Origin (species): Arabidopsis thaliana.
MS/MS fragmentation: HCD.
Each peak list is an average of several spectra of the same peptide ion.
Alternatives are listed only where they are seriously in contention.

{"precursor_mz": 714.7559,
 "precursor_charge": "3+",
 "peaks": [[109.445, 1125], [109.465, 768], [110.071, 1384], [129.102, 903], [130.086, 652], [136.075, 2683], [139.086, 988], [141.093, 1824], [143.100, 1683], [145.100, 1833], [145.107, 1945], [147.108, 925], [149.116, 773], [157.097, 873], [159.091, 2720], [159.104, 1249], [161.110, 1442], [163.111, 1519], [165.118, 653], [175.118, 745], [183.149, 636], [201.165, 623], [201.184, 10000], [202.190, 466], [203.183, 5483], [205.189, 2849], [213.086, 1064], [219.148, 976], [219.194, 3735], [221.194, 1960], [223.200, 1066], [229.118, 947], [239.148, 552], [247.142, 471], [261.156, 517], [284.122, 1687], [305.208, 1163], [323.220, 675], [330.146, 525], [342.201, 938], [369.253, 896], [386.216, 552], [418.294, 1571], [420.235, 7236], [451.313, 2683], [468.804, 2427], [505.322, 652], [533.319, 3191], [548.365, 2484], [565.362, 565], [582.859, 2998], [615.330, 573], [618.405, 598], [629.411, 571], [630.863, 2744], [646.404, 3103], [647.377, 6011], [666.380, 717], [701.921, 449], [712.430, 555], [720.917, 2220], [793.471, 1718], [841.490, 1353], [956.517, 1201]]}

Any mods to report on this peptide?
Yes, modified as follows: an iTRAQ 8-plex tag on the N-terminus and an iTRAQ 8-plex tag on K13.

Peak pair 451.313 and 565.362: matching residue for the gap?
Gap 114.049: asparagine (N), residue mass 114.043.

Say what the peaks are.
- 451.313: y1
- 565.362: y2
- 712.430: y3
- 420.235: b1
- 533.319: b2
- 646.404: b3
- 793.471: b4
- 630.863: b8++
- 666.380: b9++
- 505.322: a2
- 618.405: a3
- 284.122: int. PDA
- 305.208: cleaved tag

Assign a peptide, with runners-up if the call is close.
(itraq8)-DLLFVRPDAVFNK(itraq8)
Reliability: 0.99
Other candidates: n/a

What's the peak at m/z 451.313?
Assignment for m/z 451.313: y1, i.e. the last residue (K), charge 1+.

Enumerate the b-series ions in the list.
b1, b2, b3, b4, b8 and b9.

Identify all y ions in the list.
y1, y2 and y3.